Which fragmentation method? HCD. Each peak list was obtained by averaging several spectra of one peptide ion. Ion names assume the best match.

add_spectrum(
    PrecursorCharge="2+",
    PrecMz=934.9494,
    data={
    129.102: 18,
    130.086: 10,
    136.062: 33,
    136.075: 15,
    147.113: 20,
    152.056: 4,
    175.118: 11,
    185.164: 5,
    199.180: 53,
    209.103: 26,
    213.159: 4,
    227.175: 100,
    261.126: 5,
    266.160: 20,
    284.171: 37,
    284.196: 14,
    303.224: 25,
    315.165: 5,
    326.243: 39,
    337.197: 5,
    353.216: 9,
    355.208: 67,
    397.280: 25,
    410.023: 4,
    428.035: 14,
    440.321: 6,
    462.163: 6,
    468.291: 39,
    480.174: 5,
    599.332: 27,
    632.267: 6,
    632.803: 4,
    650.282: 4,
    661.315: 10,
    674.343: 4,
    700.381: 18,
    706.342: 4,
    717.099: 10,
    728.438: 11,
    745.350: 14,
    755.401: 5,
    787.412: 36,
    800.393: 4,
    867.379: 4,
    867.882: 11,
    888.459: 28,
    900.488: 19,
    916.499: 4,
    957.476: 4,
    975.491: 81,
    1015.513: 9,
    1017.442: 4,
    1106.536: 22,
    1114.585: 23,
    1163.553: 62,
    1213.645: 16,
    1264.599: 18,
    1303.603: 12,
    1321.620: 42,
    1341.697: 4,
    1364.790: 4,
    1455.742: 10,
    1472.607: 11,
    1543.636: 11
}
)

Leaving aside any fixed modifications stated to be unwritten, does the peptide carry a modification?
Yes, this peptide has trioxidation on C5.

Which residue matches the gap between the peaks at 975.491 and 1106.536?
They sit 131.045 apart, and that matches methionine (M) (residue mass 131.040).

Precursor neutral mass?
From (m/z − 1.00728) × 2 we get 1867.884 Da.

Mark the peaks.
147.113 (y1 +K), 284.171 (y2 +H), 355.208 (y3 +A), 468.291 (y4 +I), 599.332 (y5 +M), 700.381 (y6 +T), 787.412 (y7 +S), 888.459 (y8 +T), 975.491 (y9 +S), 1106.536 (y10 +M), 1163.553 (y11 +G), 1264.599 (y12 +T), 632.803 (y12++), 1321.620 (y13 +G), 661.315 (y13++), 1472.607 (y14 +C[Trioxidation]), 227.175 (b2 +IL), 326.243 (b3 +V), 397.280 (b4 +A), 706.342 (b7 +C[Trioxidation]GT), 129.102 (y1-H2O), 130.086 (y1-NH3), 266.160 (y2-H2O), 337.197 (y3-H2O), 957.476 (y9-H2O), 1303.603 (y13-H2O), 745.350 (b8-H2O), 199.180 (a2), 185.164 (LV-CO internal), 209.103 (AH internal), 213.159 (LV internal), 284.196 (LVA internal)

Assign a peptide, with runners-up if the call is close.
ILVAC[Trioxidation]GTGMSTSTMIAHK
P(correct): 0.99